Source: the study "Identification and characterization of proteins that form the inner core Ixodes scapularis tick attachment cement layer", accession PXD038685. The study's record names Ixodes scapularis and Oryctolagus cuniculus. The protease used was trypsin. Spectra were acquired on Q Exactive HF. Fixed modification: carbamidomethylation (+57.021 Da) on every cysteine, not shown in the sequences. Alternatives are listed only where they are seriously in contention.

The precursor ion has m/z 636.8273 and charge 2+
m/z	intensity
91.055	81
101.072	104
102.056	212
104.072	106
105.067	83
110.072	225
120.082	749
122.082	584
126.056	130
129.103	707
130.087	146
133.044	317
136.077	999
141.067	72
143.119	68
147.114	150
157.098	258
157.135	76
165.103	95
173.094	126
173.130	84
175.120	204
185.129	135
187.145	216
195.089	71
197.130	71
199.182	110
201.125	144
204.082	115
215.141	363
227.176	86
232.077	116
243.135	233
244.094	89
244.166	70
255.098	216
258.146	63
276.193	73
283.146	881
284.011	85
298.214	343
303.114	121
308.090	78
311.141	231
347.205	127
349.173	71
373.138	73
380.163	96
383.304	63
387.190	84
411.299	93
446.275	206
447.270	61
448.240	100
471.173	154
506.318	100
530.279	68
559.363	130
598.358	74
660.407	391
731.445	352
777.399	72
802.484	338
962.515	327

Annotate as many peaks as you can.
y1 +R	175.120
y3 +TA	347.205
y4 +V	446.275
y5 +L	559.363
y6 +T	660.407
y7 +A	731.445
y8 +A	802.484
y9 +C	962.515
b2 +YF	311.141
b3 +C	471.173
a2	283.146
internal AT	173.094
internal VT-CO	173.130
internal TL-CO	187.145
internal TL-H2O	197.130
internal VT	201.125
internal CA-CO	204.082
internal TL	215.141
internal CA	232.077
internal CAA	303.114
imm F	120.082
imm C(cam)	133.044
imm Y	136.077

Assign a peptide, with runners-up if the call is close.
YFCAATLVTAR
Conf.: very strong, 99%
Could also be: -